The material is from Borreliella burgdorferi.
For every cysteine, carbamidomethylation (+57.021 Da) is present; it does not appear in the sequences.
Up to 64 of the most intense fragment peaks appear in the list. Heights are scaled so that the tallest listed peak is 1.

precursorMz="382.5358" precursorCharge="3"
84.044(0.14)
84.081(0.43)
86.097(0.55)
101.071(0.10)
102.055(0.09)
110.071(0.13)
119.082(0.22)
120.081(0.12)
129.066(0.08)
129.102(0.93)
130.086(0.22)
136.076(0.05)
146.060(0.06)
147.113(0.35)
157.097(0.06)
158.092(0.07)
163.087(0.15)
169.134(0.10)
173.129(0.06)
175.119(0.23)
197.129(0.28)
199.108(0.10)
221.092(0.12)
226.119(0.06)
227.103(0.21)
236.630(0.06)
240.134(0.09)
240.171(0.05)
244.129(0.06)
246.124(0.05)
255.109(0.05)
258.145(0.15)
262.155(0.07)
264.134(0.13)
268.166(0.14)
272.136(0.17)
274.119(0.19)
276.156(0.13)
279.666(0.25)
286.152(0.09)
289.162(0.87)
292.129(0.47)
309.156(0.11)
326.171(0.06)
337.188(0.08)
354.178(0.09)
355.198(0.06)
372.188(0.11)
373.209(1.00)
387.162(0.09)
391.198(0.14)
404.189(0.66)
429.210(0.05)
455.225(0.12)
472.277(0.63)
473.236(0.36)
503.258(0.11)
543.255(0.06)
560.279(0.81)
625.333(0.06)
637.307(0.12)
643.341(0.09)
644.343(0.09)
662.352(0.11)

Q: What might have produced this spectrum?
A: GAKDTLGVN[Deamidated]NR (confidence 0.98)

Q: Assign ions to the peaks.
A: 175.119 (y1 +R) | 289.162 (y2 +N) | 404.189 (y3 +N[Deamidated]) | 503.258 (y4 +V) | 560.279 (y5 +G) | 337.188 (y6++ +L) | 129.066 (b2 +GA) | 372.188 (b4 +KD) | 473.236 (b5 +T) | 643.341 (b7 +LG) | 158.092 (y1-NH3) | 272.136 (y2-NH3) | 387.162 (y3-NH3) | 543.255 (y5-NH3) | 240.134 (b3-NH3) | 120.081 (b3-H2O++) | 354.178 (b4-H2O) | 455.225 (b5-H2O) | 625.333 (b7-H2O) | 101.071 (a2) | 84.081 (immonium K-NH3) | 86.097 (immonium L/I)

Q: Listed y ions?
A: y1, y2, y3, y4, y5 and y6.